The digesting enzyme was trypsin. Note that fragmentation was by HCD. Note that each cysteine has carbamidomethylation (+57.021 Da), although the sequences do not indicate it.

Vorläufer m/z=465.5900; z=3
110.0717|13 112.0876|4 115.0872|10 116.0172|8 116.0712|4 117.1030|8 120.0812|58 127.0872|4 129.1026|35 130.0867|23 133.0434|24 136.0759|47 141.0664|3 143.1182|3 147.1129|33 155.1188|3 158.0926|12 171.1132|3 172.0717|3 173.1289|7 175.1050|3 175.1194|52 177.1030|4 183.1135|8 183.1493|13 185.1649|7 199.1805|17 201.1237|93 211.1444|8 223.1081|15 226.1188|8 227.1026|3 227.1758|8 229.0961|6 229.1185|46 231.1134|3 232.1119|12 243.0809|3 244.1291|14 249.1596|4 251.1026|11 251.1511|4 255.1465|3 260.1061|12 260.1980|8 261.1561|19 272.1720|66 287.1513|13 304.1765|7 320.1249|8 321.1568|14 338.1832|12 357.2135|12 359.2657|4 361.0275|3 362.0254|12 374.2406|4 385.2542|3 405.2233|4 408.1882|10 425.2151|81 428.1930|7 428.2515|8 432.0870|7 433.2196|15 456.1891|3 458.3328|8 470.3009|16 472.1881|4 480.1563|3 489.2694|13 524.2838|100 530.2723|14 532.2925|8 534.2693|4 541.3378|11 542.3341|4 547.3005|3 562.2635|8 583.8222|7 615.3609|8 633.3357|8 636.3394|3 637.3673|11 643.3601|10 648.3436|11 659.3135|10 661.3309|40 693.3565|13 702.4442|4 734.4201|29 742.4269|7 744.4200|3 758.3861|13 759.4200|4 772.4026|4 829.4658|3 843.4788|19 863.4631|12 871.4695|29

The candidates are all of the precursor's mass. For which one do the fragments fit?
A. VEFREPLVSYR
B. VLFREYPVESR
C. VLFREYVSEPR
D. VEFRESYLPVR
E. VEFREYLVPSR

A fits best. How many b and y ions does each candidate match? 14 for A, 2 for B, 3 for C, 8 for D and 8 for E.

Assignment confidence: good, 90%
Fragment annotation:
mz,ion
112.0876,imm(R-NH3)
120.0812,imm(F)
136.0759,imm(Y)
158.0926,y1-NH3
175.1194,y1
183.1493,internal PL-CO
201.1237,a2
211.1444,internal PL
223.1081,internal SY-CO
227.1026,internal EP
229.1185,b2
251.1026,internal SY
304.1765,internal FR
321.1568,y2-NH3
338.1832,y2
408.1882,y3-NH3
425.2151,y3
433.2196,internal EFR
524.2838,y4
530.2723,internal FREP
532.2925,b4
562.2635,internal EFRE
583.8222,y9 2+
633.3357,a5
637.3673,y5
648.3436,y10 2+
661.3309,b5
734.4201,y6
758.3861,b6
843.4788,a7
863.4631,y7
871.4695,b7